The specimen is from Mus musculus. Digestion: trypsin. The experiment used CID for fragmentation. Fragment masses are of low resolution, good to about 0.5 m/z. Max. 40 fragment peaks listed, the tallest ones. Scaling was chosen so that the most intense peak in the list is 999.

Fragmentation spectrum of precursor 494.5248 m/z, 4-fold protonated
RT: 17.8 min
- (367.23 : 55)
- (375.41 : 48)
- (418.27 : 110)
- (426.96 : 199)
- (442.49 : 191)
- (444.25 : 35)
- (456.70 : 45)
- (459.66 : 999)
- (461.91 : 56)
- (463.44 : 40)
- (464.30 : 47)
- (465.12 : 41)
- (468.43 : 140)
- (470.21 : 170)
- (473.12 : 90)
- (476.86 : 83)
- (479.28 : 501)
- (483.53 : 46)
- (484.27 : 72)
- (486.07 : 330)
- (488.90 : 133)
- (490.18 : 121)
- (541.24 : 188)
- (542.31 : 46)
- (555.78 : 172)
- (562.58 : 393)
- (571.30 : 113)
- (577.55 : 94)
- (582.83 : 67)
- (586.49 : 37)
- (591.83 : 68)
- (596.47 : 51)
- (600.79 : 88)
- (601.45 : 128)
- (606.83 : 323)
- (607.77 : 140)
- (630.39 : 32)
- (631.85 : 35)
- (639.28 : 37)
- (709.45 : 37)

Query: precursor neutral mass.
By the relation M = (m/z − 1.00728) × 4, M is 1974.070 Da.

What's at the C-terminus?
R, that is, arginine.

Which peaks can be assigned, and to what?
444.25  y4
541.24  y5 +P
562.58  y11^2+
367.23  b1 +(tmt)-H
596.47  b9^2+
479.28  b11^3+ +SR
577.55  b14^3+ +PPT
426.96  b5^2+ or b10^3+
490.18  precursor-H2O^4+
542.31  y5 M+1

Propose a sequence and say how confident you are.
(tmt)-HESLRPGGQSRPPTAR
Estimated probability: 0.98

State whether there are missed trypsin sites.
No site was missed.